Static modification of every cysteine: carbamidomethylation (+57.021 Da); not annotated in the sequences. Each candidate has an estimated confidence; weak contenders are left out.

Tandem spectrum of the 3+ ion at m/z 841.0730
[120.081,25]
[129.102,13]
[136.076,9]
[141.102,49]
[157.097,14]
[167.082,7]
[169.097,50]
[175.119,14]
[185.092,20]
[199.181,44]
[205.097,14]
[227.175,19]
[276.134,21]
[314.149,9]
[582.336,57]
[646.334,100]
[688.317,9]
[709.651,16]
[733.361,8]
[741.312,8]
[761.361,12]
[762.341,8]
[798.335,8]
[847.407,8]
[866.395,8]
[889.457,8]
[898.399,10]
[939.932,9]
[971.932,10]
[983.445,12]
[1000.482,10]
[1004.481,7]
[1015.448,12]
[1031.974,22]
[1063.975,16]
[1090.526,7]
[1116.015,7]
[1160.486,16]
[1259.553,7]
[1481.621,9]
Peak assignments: 646.33 (y6); 582.34 (y6-CH4SO); 169.10 (internal PA); 141.10 (internal PA-CO); 199.18 (a2); 120.08 (imm F); 1031.97 (y19-CH4SO++); 185.09 (internal PS); 227.18 (b2); 1063.98 (y19++); 157.10 (internal PS-CO); 175.12 (y1); 761.36 (y7); 1015.45 (y18++); 983.45 (y18-CH4SO++); 898.40 (y16++); 971.93 (y17++); 939.93 (y17-CH4SO++); 889.46 (y8); 798.34 (y14++); 866.40 (y16-CH4SO++); 167.08 (internal PS-H2O); 1004.48 (y9)
Proposed sequence: LLPAPSFSLDDM(+15.99)DVDKDPGGM(+15.99)LR
Probability correct: 99%
Alternatives: none
Elemental formula: C108H173N27O38S2
Theoretical neutral mass: 2520.1876 Da
Mass error: +3.8 ppm
Matched intensity: 75%
Protein's organism: Homo sapiens
Residues the ladder does not order: P3-A4, S8-L9, D10-V14, P18-L22

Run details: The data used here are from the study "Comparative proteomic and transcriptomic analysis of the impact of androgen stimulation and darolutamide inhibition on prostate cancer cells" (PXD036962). Derived from Homo sapiens. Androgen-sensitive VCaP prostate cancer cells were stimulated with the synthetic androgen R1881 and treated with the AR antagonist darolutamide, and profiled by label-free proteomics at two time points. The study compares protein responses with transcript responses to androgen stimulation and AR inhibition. Conditions of this sample: strain: VCaP; material: prostate cancer cell line. Proteolytic enzyme: trypsin. Peptides were fragmented with HCD and the spectra were recorded on Q Exactive Plus.